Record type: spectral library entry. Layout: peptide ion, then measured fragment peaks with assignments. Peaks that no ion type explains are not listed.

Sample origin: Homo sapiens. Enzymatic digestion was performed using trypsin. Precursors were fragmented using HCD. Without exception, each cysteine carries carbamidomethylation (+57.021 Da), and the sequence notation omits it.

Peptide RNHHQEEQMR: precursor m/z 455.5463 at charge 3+
1) 101.071[15%] (imm(Q))
2) 110.072[100%] (imm(H))
3) 158.093[5%] (y1-NH3)
4) 175.119[16%] (y1)
5) 271.151[14%] (b2)
6) 273.138[13%] (b4(2+))
7) 337.167[18%] (b5(2+))
8) 380.217[28%] (a3)
9) 391.184[17%] (b3-NH3)
10) 401.685[11%] (b6(2+))
11) 408.210[43%] (b3)
12) 434.220[4%] (y3)
13) 449.873[22%] (parent-NH3(3+))
14) 479.212[19%] (y7(2+))
15) 530.238[4%] (b8(2+))
16) 545.272[24%] (b4)
17) 563.258[13%] (y4)
18) 692.303[26%] (y5)
19) 803.334[12%] (y6-NH3)
20) 820.365[18%] (y6)
How sure: 99%

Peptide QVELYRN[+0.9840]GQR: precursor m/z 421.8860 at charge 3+
1) 101.072[23%] (a1)
2) 102.056[38%] (imm(E))
3) 112.087[18%] (imm(R-NH3))
4) 136.076[63%] (imm(Y))
5) 158.092[17%] (y1-NH3)
6) 175.119[80%] (y1)
7) 200.140[28%] (a2)
8) 210.124[22%] (b2-H2O)
9) 211.108[17%] (b2-NH3)
10) 316.169[27%] (y5(2+))
11) 339.167[16%] (b3-H2O)
12) 360.199[100%] (y3)
13) 395.218[33%] (b6(2+))
14) 397.700[53%] (y6(2+))
15) 415.883[91%] (parent-H2O(3+))
16) 443.725[30%] (b7-H2O(2+))
17) 454.241[60%] (y7(2+))
18) 475.225[31%] (y4)
19) 505.264[20%] (int(VELY))
20) 509.760[45%] (y8-H2O(2+))
21) 510.267[54%] (y8-H2O(2+)+i)
22) 518.763[93%] (y8(2+))
23) 568.296[17%] (y9(2+))
24) 614.307[21%] (y5-NH3)
How sure: 98%